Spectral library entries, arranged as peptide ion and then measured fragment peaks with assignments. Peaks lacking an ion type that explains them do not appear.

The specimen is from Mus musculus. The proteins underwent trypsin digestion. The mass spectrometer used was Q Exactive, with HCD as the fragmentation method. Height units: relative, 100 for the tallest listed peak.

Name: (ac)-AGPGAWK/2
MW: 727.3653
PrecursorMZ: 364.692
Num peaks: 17
70.066 100 P immonium
84.081 33 K-17 immonium
86.061 44 a1
114.055 68 b1
129.102 31 y1-18
130.087 19 y1-17
147.113 38 y1
159.092 9 W immonium
171.077 7 b2
226.119 10 int. PGA
279.656 72 y5^2
283.140 5 int. GPGA
308.166 9 y6^2
333.192 22 y2
461.251 50 y4
558.296 5 y5
615.326 18 y6
Reliability: 0.99